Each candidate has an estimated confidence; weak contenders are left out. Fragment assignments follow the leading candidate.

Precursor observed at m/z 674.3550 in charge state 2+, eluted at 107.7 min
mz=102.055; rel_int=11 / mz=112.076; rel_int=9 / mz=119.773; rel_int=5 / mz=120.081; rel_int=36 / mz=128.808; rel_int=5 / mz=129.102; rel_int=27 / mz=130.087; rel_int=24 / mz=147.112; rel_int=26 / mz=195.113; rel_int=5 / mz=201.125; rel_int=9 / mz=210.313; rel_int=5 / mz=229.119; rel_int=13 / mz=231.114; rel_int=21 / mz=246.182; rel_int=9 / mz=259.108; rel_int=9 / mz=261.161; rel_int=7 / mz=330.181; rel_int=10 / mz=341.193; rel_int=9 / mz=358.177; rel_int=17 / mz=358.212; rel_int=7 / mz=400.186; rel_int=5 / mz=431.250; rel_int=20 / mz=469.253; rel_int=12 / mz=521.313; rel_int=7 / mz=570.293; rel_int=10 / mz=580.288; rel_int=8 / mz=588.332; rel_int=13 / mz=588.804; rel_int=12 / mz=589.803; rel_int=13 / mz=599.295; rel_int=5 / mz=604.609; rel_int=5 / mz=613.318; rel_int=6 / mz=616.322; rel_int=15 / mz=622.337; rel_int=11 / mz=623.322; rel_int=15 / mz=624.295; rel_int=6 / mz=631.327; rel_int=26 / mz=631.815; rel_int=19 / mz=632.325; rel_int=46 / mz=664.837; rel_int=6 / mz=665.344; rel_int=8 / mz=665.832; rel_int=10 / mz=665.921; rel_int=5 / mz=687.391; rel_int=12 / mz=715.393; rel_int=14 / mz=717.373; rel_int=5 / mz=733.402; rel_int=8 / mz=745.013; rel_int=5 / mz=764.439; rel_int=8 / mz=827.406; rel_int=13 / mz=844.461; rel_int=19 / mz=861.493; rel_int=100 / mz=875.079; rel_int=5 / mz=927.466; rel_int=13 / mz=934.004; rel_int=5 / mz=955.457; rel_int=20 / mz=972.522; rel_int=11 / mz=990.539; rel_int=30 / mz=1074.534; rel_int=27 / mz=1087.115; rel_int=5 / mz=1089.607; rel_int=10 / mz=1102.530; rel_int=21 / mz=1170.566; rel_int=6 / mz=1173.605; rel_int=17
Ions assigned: 147.11 (y1 +K), 246.18 (y2 +V), 521.31 (y4 +QF), 764.44 (y6 +SR), 861.49 (y7 +P), 431.25 (y7++), 990.54 (y8 +E), 1089.61 (y9 +V), 259.11 (b2 +(-17.03)-QF), 358.18 (b3 +V), 827.41 (b7), 955.46 (b8 +Q), 1102.53 (b9 +F), 129.10 (y1-H2O), 130.09 (y1-NH3), 844.46 (y7-NH3), 972.52 (y8-H2O), 231.11 (a2), 330.18 (a3), 927.47 (a8), 1074.53 (a9), 665.34 (precursor-H2O++), 201.13 (internal VE-CO), 229.12 (internal VE), 341.19 (internal PSR), 469.25 (internal PSRQ), 616.32 (internal PSRQF), 715.39 (internal PSRQFV), 102.06 (imm E), 120.08 (imm F)
Rank 1: (-17.03)-QFVEPSRQFVK (very strong, 99%)
Modified residues: cyclisation to pyroglutamate on the N-terminus
Calculated mass: 1346.6983 Da
Protein match: Protein transport protein Sec61 subunit gamma (SEC61G, P60059)
Position in protein: 6-16
Residues the ladder does not order: Q1-F2, S6-R7

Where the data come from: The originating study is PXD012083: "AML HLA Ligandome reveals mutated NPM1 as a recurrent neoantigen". The sample material stems from Homo sapiens. Sample details: material: peripheral blood mononuclear cells; clinical group: acute myeloid leukemia; extract: HLA-bound peptides (immunoprecipitation). Protease: none. Fragmentation was done with HCD.